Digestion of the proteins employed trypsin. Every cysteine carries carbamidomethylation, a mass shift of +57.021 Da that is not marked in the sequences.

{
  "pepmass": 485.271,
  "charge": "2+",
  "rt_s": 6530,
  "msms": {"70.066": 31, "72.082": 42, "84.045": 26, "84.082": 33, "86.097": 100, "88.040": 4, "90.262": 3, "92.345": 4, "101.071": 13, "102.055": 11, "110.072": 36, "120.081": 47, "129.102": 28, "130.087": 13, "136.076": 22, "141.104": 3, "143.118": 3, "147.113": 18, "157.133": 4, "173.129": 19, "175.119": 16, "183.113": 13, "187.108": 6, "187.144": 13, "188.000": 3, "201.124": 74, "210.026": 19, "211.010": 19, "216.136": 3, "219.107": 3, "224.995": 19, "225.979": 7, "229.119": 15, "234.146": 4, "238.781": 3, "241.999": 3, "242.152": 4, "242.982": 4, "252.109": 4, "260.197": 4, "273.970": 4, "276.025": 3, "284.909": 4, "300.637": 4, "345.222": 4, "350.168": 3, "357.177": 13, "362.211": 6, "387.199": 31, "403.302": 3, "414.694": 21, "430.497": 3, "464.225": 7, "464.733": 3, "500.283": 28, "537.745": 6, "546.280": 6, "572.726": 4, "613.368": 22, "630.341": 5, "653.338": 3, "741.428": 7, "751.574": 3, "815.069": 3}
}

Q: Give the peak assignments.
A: Imm-P at 70.066; Imm-Q-NH3 at 84.045; Imm-L/I at 86.097; a1 at 88.040; Imm-Q at 101.071; y1 at 175.119; a2 at 201.124; b2 at 229.119; b3 at 357.177; y6-H2O 2+ at 362.211; y3 at 387.199; y4 at 500.283; y5 at 613.368; y6 at 741.428

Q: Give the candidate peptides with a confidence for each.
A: DIQIIPDR (98%)

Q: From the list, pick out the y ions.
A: y1, y3, y4, y5 and y6.

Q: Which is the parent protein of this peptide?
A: UDP-N-acetylglucosamine 1-carboxyvinyltransferase (murA, P56189, Helicobacter pylori), residues 229 to 236.